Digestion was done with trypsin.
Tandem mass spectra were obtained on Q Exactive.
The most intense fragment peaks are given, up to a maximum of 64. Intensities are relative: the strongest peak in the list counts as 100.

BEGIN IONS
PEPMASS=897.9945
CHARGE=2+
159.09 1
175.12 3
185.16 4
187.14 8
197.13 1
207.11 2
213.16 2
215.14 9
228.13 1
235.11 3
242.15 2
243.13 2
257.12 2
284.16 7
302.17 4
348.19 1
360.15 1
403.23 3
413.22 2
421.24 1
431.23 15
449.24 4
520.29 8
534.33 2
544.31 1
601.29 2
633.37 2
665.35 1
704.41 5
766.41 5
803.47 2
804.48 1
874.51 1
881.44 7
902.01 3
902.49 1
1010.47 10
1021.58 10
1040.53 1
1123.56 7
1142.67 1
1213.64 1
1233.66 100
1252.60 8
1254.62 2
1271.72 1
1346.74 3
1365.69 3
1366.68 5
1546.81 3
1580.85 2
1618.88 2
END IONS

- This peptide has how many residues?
  Its length is 16 residues.

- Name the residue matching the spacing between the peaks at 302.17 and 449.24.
  Taking the difference yields 147.07, in agreement with phenylalanine (F), residue mass 147.07.

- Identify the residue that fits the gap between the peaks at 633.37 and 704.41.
  For a gap of 71.04, the match is alanine (A), with residue mass 71.04.

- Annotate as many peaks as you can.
  175.12: y1 +R, 520.29: y4 +PTF, 633.37: y5 +I, 704.41: y6 +A, 803.47: y7 +V, 874.51: y8 +A, 1021.58: y9 +F, 1233.66: y11 +PD, 1346.74: y12 +I, 1580.85: y14 +SF, 215.14: b2 +TI, 302.17: b3 +S, 449.24: b4 +F, 665.35: y12-NH3++, 197.13: b2-H2O, 284.16: b3-H2O, 431.23: b4-H2O, 544.31: b5-H2O, 187.14: a2, 421.24: a4, 207.11: internal-SF-CO, 235.11: internal-SF, 242.15: internal-AVA, 348.19: internal-ISF, 360.15: internal-PDF, 601.29: internal-PDFAVA

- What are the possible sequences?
  TISFIPDFAVAIPTFR (99%)

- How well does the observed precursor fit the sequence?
  The m/z should be 897.9931 in theory, so the error is +1.6 ppm.

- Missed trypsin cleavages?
  There are none.

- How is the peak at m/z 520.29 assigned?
  Peak at m/z 520.29, assigned y4: the last 4 residues (PTFR), charge 1+.

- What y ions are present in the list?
  y1, y4, y5, y6, y7, y8, y9, y11, y12 and y14.